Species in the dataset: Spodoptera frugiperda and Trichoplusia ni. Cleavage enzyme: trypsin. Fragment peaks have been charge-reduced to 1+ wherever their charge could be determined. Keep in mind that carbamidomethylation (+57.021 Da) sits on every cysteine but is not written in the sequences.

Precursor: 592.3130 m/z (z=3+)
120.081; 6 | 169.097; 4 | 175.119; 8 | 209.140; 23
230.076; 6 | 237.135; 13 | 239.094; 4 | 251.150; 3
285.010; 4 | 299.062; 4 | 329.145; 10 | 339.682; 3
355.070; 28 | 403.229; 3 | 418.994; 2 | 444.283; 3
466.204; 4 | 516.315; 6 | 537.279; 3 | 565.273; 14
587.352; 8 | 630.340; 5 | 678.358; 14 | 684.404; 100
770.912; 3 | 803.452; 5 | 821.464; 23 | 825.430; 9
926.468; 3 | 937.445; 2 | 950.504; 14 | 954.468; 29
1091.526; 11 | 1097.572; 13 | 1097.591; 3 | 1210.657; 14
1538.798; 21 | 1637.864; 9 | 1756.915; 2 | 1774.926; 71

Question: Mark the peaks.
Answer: imm F = 120.081 | internal PA = 169.097 | y1 = 175.119 | a2 = 209.140 | internal DN = 230.076 | b2 = 237.135 | internal VDN = 329.145 | b6^2+ = 339.682 | y3 = 403.229 | b4 = 466.204 | y4 = 516.315 | a5 = 537.279 | b5 = 565.273 | y5 = 587.352 | b6 = 678.358 | y6 = 684.404 | y7-H2O = 803.452 | y7 = 821.464 | b7 = 825.430 | a8 = 926.468 | b8-NH3 = 937.445 | y8 = 950.504 | b8 = 954.468 | b9 = 1091.526 | y9 = 1097.572 | y10 = 1210.657 | y13 = 1538.798 | y14 = 1637.864 | p = 1774.926

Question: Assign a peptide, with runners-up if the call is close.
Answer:
#1 HVDNVLFEHPAIVER 99%